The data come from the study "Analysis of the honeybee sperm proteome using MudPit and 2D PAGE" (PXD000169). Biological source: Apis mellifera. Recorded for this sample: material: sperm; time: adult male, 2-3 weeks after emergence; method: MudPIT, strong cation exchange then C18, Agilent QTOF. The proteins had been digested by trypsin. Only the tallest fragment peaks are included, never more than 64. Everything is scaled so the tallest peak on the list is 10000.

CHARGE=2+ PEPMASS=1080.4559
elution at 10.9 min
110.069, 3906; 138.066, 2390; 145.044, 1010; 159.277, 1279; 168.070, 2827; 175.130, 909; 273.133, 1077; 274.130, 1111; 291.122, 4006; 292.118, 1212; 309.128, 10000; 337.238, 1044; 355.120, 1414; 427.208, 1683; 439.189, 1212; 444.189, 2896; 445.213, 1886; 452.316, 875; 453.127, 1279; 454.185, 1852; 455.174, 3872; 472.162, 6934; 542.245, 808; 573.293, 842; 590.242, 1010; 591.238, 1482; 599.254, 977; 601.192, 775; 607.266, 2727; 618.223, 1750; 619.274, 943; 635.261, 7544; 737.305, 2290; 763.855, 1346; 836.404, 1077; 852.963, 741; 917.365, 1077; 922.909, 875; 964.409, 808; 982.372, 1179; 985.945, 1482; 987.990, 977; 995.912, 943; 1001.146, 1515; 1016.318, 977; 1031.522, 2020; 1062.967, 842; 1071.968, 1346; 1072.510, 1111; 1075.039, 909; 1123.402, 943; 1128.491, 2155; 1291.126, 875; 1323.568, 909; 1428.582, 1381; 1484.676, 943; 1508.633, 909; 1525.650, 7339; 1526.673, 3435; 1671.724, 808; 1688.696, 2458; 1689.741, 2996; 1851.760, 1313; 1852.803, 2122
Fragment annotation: 110.069 (imm(H)), 291.122 (b3-H2O), 309.128 (b3), 427.208 (y3), 454.185 (b4-H2O), 455.174 (b4-NH3), 542.245 (y4), 590.242 (b10-NH3 2+), 607.266 (a5), 618.223 (b5-NH3), 635.261 (b5), 917.365 (b8-NH3), 964.409 (y8), 985.945 (y16-H2O 2+), 1071.968 (precursor-NH3 2+), 1323.568 (y11-H2O), 1428.582 (y12), 1508.633 (y13-NH3), 1525.650 (y13), 1526.673 (y13 iso1), 1671.724 (y14-NH3), 1688.696 (y14), 1851.760 (y15), 1852.803 (b16-H2O)
Peptide call: GNHYYPSDVYAYSTDHDR
Probability correct: 90%
Other possibilities: none
Modified residues: none
Calculated mass: 2158.8981 Da
Taxon: Apis mellifera
Measured neutral mass: 2158.897 Da
Termini: one end was not made by the enzyme